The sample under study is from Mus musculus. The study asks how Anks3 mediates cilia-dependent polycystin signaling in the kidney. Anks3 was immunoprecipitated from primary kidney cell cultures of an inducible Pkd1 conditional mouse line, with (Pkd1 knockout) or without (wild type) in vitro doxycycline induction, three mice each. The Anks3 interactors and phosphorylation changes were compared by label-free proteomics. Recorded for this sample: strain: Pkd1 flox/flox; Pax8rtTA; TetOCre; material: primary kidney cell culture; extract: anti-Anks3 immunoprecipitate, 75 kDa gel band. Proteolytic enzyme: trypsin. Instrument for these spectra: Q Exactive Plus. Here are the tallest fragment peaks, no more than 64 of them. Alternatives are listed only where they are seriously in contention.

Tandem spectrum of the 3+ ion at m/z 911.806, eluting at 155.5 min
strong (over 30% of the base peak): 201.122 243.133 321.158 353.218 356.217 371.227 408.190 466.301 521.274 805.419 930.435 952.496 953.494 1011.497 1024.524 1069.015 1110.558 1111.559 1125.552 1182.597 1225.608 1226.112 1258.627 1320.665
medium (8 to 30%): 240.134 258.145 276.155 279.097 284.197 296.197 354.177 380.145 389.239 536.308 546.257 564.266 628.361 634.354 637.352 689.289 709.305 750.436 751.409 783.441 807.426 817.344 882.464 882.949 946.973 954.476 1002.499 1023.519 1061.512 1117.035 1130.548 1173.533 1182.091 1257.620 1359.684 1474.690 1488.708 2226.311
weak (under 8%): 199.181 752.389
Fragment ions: {"201.122": "internal IS", "243.133": "internal LE", "258.145": "y2-H2O", "276.155": "y2", "284.197": "b3", "353.218": "b4-H2O", "371.227": "b4", "389.239": "y3", "466.301": "b5-H2O", "536.308": "y4", "637.352": "y5", "750.436": "y6", "946.973": "y16^2+", "952.496": "b9-H2O", "1002.499": "y17-H2O^2+", "1011.497": "y17^2+", "1069.015": "y18^2+", "1117.035": "y19-NH3^2+", "1125.552": "y19^2+", "1130.548": "b10", "1182.091": "y20^2+", "1225.608": "y21^2+", "1226.112": "y21^2+ M+1", "1320.665": "y12"}
Peptide: GIISILDEEC(cam)LR(me)PGEATDLTFLEK
Posterior probability: 0.75
Other possibilities: anything else (confidence 0.25)